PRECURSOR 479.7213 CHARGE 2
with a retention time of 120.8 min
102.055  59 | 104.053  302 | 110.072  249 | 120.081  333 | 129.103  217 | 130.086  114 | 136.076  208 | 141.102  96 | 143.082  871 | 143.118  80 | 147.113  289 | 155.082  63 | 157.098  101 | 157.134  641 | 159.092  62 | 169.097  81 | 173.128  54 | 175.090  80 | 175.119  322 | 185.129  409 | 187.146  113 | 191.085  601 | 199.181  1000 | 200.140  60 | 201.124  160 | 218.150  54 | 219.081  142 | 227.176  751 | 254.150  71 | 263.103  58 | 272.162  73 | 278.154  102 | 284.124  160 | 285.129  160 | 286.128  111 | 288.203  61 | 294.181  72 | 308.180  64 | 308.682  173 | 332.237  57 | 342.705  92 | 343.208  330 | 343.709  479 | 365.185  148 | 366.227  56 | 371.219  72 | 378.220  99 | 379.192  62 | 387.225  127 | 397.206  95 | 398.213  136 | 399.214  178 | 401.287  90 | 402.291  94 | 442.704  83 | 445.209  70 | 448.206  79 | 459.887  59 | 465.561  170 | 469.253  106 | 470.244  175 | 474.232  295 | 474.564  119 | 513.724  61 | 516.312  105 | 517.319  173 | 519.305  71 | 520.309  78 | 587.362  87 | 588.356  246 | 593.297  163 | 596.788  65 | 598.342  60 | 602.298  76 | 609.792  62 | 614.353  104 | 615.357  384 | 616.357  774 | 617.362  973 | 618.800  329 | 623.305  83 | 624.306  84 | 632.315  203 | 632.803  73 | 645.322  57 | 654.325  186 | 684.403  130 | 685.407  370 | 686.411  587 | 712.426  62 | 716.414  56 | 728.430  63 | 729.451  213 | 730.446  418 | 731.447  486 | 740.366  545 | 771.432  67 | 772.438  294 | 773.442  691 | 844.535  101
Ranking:
- SMFDLSMK: fair
Neutral mass: 957.428 Da
Peak annotations:
ion	m/z
a2	191.085
y6	740.366
imm F	120.081
imm M	104.053
y1	147.113
y1-H2O	129.103
y5	593.297
y3	365.185
b2	219.081
y1-NH3	130.086
y2	278.154

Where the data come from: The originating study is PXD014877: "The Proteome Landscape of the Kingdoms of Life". Experimental condition: organism: Gallus gallus; fraction: high-pH fraction 7. enzyme=trypsin. Fragmentation was carried out by HCD, with Q Exactive as the instrument.